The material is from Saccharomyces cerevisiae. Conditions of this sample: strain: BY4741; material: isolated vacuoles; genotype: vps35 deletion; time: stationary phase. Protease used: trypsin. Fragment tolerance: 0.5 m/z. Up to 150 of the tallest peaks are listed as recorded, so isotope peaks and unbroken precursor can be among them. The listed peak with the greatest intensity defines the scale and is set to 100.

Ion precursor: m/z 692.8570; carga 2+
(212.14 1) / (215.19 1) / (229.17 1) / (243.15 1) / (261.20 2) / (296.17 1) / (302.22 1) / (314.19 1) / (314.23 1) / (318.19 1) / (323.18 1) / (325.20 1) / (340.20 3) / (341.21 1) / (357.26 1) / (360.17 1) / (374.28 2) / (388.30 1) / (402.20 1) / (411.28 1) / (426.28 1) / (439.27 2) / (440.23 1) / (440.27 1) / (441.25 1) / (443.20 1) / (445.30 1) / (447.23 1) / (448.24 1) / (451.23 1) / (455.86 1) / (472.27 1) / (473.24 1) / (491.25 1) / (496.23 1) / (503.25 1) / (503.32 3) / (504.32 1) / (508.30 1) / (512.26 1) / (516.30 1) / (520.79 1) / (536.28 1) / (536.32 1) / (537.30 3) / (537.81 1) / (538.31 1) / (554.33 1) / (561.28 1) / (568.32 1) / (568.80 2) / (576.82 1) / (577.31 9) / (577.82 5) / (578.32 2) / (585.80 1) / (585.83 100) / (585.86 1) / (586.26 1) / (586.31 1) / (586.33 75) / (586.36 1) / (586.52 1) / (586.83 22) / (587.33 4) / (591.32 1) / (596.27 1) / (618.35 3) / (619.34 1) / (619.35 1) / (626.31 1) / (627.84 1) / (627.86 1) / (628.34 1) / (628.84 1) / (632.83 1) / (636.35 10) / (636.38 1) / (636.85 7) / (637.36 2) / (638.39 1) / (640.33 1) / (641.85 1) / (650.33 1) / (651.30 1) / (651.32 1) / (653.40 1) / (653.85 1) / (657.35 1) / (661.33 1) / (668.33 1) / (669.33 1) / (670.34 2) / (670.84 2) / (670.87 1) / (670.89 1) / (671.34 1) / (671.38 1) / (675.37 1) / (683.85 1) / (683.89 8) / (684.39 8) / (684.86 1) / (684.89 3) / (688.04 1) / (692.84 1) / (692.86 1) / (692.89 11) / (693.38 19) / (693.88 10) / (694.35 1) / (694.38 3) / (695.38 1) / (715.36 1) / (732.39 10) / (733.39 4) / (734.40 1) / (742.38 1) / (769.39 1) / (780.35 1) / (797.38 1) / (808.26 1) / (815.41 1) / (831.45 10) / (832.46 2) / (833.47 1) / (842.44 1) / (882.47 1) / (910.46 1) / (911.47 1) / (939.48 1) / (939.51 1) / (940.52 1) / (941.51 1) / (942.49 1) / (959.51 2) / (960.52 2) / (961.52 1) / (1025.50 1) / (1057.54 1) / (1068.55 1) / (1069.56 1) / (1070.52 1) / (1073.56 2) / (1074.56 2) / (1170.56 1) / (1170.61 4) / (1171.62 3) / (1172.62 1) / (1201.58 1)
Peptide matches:
- LTPNQVNDELNK [very high]
PTMs: none; Calculated mass: 1383.6994 Da; Precursor error: +0.0 ppm; Bonds covered: 8 of 11; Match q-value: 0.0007; Species: Saccharomyces cerevisiae; Termini: one end was not made by the enzyme; Stretches of unproven order: L1-T2, E9-L10, N11-K12
Explained peaks: 585.83: y10++; 831.45: y7; 732.39: y6; 636.35: b6-NH3 or y11++; 683.89: p-H2O++; 733.39: y6 isotope; 1170.61: y10; 618.35: y5; 537.30: b5-NH3; 1171.62: y10 isotope; 503.32: y4; 959.51: y8; 1073.56: y9; 261.20: y2; 832.46: y7 isotope; 1074.56: y9 isotope; 960.52: y8 isotope; 619.34: y5 isotope; 504.32: y4 isotope